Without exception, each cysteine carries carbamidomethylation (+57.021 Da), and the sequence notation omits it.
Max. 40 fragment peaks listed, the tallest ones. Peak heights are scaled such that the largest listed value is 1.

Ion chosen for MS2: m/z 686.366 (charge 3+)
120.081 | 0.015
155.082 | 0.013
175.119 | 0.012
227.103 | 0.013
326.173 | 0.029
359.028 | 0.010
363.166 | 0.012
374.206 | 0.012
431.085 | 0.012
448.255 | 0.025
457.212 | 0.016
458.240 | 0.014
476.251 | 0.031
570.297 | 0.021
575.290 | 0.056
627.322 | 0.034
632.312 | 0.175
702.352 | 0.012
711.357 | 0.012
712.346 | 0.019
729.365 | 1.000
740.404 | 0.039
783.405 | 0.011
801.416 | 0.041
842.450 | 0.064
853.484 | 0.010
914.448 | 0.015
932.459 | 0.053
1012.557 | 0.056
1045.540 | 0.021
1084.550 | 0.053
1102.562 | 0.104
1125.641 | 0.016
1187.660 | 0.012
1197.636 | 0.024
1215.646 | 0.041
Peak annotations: 729.365 y8; 632.312 y7; 1102.562 b11; 842.450 y9; 575.290 y6; 1012.557 y11; 1084.550 b11-H2O; 932.459 b9; 1215.646 b12; 801.416 b8; 627.322 int. PEVMLG; 476.251 b5; 326.173 int. PEV; 448.255 a5; 1197.636 b12-H2O; 1045.540 b10; 570.297 int. PEVML; 1125.641 y12; 457.212 int. PEVM; 120.081 immonium F; 914.448 b9-H2O; 458.240 b5-H2O; 155.082 int. PG; 227.103 int. PE; 702.352 b7; 711.357 y8-H2O; 363.166 b4; 175.119 y1; 783.405 b8-H2O
Top hit: TGFGLPEVMLGLLPGGGGTQR
Confidence: secure
Alternatives: -
Theoretical neutral mass: 2056.0775 Da
Matched intensity: 95%
Cleavages seen: 12 of 20
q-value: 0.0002
Precursor neutral mass: 2056.076 Da

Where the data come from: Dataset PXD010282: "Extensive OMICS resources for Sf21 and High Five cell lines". The study's record names Spodoptera frugiperda and Trichoplusia ni. Experimental condition: strain: High Five; material: cells; extract: tryptic peptides, high pH reversed-phase prefractionated; method: MaxQuant Andromeda peak list, HCD FTMS. Protein digestion was performed with trypsin. Charge deconvolution was applied to those fragments whose charge was readable.